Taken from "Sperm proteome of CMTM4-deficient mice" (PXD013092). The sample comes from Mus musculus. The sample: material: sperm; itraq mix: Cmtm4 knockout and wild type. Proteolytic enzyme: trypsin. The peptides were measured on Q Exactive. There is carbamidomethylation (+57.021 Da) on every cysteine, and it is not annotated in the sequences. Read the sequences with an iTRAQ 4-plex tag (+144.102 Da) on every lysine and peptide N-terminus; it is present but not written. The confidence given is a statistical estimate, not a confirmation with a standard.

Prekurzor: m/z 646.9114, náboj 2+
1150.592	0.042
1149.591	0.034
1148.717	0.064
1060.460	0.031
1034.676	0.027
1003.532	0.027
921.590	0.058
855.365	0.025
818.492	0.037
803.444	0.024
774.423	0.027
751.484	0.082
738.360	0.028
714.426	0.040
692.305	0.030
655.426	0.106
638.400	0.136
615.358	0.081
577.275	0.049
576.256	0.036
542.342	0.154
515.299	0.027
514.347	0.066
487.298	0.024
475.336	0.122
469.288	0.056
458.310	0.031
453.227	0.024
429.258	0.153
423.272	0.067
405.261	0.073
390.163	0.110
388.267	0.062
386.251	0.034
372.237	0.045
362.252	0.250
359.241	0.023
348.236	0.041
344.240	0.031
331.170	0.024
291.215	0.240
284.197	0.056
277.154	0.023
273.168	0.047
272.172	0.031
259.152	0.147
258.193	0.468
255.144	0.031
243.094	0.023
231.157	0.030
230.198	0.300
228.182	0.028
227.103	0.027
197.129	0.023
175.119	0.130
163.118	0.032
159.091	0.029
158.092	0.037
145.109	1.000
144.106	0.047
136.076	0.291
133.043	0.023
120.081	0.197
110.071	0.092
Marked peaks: y1 = 291.22, y2 = 362.25, y3 = 475.34, y4 = 638.40, y5 = 751.48, y7 = 921.59, y8 = 1034.68, b1 = 259.15, b2 = 372.24, b3 = 429.26, b4 = 542.34, b5 = 655.43, b6 = 818.49, y3-NH3 = 458.31, a1 = 231.16, a2 = 344.24, a4 = 514.35, internal LGL = 284.20, imm Y = 136.08, intact tag = 145.11
Peptide matches: {"NLGLLYIAK": "near certain"}
Modifications: only the fixed ones
Calculated monoisotopic mass: 1291.8107 Da
Bonds covered: 8 of 8
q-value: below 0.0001
Protein match: Zinc finger, MYND domain containing 12 (Zmynd12, A2BGJ5)
Organism: Mus musculus
Measured neutral mass: 1291.808 Da